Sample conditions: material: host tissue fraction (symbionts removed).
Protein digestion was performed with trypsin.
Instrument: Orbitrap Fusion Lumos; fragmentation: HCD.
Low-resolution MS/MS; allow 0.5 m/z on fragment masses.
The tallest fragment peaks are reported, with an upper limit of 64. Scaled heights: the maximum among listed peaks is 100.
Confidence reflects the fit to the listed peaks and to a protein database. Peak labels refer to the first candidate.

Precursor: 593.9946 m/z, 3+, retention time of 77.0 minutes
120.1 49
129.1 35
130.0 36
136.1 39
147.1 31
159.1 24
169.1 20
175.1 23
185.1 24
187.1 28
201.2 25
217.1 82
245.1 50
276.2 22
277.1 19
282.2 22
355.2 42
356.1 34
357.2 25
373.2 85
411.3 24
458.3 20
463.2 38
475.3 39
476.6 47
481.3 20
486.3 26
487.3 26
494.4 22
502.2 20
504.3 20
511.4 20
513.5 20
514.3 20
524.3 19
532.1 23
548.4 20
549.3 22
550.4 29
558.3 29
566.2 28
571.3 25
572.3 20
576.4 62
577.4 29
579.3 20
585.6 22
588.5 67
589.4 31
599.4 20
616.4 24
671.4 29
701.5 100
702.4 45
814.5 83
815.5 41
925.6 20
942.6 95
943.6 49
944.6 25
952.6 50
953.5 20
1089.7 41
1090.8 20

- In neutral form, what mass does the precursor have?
  1778.962 Da; that is (m/z − 1.00728) times 3.

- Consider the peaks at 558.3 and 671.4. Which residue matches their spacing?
  The distance between the peaks is 113.1, which fits the residue mass of leucine or isoleucine (L/I), 113.1.

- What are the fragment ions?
  147.1  y1
411.3  y3
558.3  y4
671.4  y5
952.6  y8
476.6  y8 2+
185.1  b2
616.4  b6
925.6  b9
463.2  b9 2+
129.1  y1-H2O
120.1  imm(F)
136.1  imm(Y)
953.5  y8 iso1

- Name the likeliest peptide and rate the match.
  1. ALVDC[Carbamidomethyl]GIVPALLFYTK	99%

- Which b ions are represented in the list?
  b2, b6 and b9.

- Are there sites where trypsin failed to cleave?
  None present.

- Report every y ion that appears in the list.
  y1, y3, y4, y5 and y8.

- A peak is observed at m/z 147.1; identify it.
  The peak at m/z 147.1 comes from y1, that is, the last residue (K), charge 1+.